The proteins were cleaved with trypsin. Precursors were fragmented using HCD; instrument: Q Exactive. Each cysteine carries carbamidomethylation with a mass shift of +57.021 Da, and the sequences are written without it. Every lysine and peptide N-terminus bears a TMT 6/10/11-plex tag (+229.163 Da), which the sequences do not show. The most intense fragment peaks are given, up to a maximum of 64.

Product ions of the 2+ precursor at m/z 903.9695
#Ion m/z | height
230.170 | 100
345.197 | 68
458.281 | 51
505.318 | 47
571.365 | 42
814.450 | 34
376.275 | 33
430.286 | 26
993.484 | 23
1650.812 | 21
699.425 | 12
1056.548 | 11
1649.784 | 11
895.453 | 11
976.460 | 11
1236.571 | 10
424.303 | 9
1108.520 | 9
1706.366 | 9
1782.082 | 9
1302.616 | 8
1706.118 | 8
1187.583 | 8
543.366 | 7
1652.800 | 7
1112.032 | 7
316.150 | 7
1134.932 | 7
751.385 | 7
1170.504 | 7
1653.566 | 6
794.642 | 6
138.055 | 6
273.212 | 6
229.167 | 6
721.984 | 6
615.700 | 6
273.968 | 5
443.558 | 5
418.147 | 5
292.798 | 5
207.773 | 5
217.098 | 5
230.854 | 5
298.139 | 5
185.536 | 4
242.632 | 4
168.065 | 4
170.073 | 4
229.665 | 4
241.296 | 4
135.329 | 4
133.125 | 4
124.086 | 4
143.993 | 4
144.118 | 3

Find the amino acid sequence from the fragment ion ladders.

The precursor appears at m/z 903.9695 with charge 2+; its neutral mass is 1805.924 Da.

The y series is read from the C-terminus and starts from water plus a proton (19.018):
y1 376.275: +357.257 = K(+229.16)
y2 505.318: +129.043 = E
y4 751.385: +246.067 = possibly D + M (order not shown)
y6 993.484: +242.099 = possibly N + Q (order not shown)
y7 1108.520: +115.036 = D
y8 1236.571: +128.051 = Q
How far from the last y ion to MH+? 570.36 = a stretch of undetermined residues

b ions: N-terminus first, starting mass one proton (1.007):
b1 345.197: +344.190 = D with the terminal +229.16
b2 458.281: +113.084 = L/I
b3 571.365: +113.084 = L/I
b4 699.425: +128.060 = Q
b5 814.450: +115.025 = D
b7 1056.548: +242.098 = possibly N + Q (order not shown)
b8 1187.583: +131.035 = M
b9 1302.616: +115.033 = D
Whole peptide (MH+, less water) minus the last b ion: 486.31 = possibly E + K(+229.16) (order not shown)

Sequence with mass gaps: DLLQD[242.098]MDEK. Read L as L or I.

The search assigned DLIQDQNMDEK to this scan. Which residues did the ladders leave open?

- QN: calculated 242.102, observed 242.098
The peptide's calculated mass is 1805.924 Da.

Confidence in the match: 0.99
Fragment annotation:
  230.17 tag ion
  345.20 b1
  458.28 b2
  505.32 y2
  571.37 b3
  814.45 b5
  376.28 y1
  430.29 a2
  993.48 y6
  699.43 b4
  1056.55 b7
  895.45 precursor-NH3^2
  976.46 y6-NH3
  1236.57 y8
  1108.52 y7
  1302.62 b9
  1187.58 b8
  543.37 a3
  751.39 y4